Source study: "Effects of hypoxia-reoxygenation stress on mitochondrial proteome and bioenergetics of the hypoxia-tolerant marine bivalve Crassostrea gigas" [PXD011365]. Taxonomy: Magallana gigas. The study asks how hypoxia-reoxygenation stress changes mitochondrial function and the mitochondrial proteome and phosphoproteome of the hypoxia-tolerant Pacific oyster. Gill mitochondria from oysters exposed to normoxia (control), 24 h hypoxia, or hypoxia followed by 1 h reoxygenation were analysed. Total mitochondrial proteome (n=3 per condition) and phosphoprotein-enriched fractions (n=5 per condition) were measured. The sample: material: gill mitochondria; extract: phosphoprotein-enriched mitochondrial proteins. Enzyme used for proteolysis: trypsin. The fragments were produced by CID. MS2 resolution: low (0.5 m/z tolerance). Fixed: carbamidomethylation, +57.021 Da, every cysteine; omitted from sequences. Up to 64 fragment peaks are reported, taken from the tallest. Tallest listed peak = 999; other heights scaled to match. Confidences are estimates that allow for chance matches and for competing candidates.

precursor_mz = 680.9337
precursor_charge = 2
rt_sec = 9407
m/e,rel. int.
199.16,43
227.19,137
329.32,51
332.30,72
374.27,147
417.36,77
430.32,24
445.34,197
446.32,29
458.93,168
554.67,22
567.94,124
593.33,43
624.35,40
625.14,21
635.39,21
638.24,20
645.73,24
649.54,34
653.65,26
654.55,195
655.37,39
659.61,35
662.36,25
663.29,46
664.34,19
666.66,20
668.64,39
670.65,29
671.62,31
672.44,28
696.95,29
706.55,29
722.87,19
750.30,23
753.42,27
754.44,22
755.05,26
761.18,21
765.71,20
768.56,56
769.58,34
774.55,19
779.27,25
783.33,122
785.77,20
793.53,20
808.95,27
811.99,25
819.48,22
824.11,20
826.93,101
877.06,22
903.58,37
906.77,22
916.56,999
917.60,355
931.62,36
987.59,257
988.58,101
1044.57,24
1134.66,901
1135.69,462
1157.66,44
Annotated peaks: 430.32 -> y4, 593.33 -> y5 +Y, 706.55 -> y6 +I, 819.48 -> y7 +I, 916.56 -> y8 +P, 458.93 -> y8++, 987.59 -> y9 +A, 1134.66 -> y10 +F, 567.94 -> y10++, 624.35 -> y11++ +L, 227.19 -> b2 +IL, 374.27 -> b3 +F, 445.34 -> b4 +A, 655.37 -> b6 +PI, 768.56 -> b7 +I, 931.62 -> b8 +Y, 1044.57 -> b9 +I, 1157.66 -> b10 +I, 199.16 -> a2, 903.58 -> a8, 446.32 -> b4 M+1, 769.58 -> b7 M+1, 917.60 -> y8 M+1, 988.58 -> y9 M+1, 1135.69 -> y10 M+1
Candidates, best first:
#1 ILFAPIIYIIGK | secure
Elemental formula: C70H113N13O14; Theoretical neutral mass: 1359.8530 Da; Precursor error: -0.1 ppm; Explained intensity: 75%; Cleavages seen: 10 of 11; Protein: Retinol dehydrogenase 13 (A0A8W8I872); Position in protein: 263-274; Taxon: Magallana gigas; Stretches of unproven order: G11-K12